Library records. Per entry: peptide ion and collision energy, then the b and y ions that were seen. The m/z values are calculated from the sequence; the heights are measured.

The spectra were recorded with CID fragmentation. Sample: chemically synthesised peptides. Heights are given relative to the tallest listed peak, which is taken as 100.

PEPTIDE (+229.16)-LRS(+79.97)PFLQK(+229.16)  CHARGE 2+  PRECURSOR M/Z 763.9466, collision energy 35
ion 343.254: 6 = b1
ion 376.276: 19 = y1
ion 431.273: 2 = y5++
ion 499.355: 15 = b2
ion 504.334: 61 = y2
ion 514.773: 1 = y6++
ion 576.312: 2 = b7++
ion 592.823: 5 = y7++
ion 617.418: 31 = y3
ion 666.354: 11 = b3
ion 861.540: 100 = y5
ion 910.475: 4 = b5
ion 1023.559: 11 = b6
ion 1028.538: 6 = y6
ion 1151.618: 14 = b7
ion 1184.639: 2 = y7

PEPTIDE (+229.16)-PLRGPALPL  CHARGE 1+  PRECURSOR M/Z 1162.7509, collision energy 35
ion 440.307: 32 = b2
ion 567.350: 3 = y6
ion 596.408: 100 = b3
ion 653.430: 21 = b4
ion 723.451: 13 = y7
ion 750.482: 5 = b5
ion 821.519: 34 = b6
ion 836.535: 3 = y8
ion 934.604: 82 = b7
ion 1031.656: 39 = b8

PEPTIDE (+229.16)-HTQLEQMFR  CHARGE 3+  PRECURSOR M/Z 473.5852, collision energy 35
ion 175.119: 9 = y1
ion 184.118: 5 = b1++
ion 234.642: 3 = b2++
ion 291.147: 4 = y4++
ion 298.671: 100 = b3++
ion 322.187: 22 = y2
ion 355.668: 65 = y5++
ion 367.229: 43 = b1
ion 412.210: 20 = y6++
ion 419.735: 88 = b5++
ion 453.228: 55 = y3
ion 483.764: 31 = b6++
ion 526.763: 13 = y8++
ion 549.284: 32 = b7++
ion 581.286: 92 = y4
ion 596.335: 43 = b3
ion 622.818: 2 = b8++
ion 709.419: 15 = b4
ion 710.329: 76 = y5
ion 823.413: 58 = y6
ion 838.462: 5 = b5
ion 951.472: 1 = y7

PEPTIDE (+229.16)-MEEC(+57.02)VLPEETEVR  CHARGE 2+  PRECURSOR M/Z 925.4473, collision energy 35
ion 274.187: 15 = y2
ion 490.253: 24 = b2
ion 504.278: 6 = y4
ion 616.303: 6 = y10++
ion 619.296: 24 = b3
ion 633.320: 9 = y5
ion 680.824: 12 = y11++
ion 762.363: 15 = y6
ion 779.327: 41 = b4
ion 859.416: 74 = y7
ion 878.395: 32 = b5
ion 972.500: 18 = y8
ion 991.479: 100 = b6
ion 1071.568: 15 = y9
ion 1231.599: 35 = y10
ion 1346.617: 15 = b9
ion 1360.641: 6 = y11
ion 1489.684: 6 = y12
ion 1576.707: 12 = b11

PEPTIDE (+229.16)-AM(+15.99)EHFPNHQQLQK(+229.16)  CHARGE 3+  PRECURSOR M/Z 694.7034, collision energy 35
ion 376.276: 31 = y1
ion 504.334: 38 = y2
ion 505.801: 31 = y6++
ion 536.758: 15 = b7++
ion 577.285: 15 = b3
ion 605.287: 38 = b8++
ion 611.349: 100 = y8++
ion 617.418: 46 = y3
ion 669.317: 69 = b9++
ion 684.883: 15 = y9++
ion 714.344: 23 = b4
ion 733.346: 38 = b10++
ion 745.477: 62 = y4
ion 753.412: 23 = y10++
ion 789.888: 31 = b11++
ion 853.917: 23 = b12++
ion 861.413: 54 = b5
ion 873.536: 31 = y5
ion 1072.508: 8 = b7

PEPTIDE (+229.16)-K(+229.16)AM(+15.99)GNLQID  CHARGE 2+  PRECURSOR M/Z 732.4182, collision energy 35
ion 488.786: 5 = b5++
ion 545.328: 7 = b6++
ion 587.428: 5 = b1
ion 609.357: 100 = b7++
ion 658.465: 4 = b2
ion 659.336: 2 = y6
ion 665.899: 56 = b8++
ion 1089.649: 4 = b6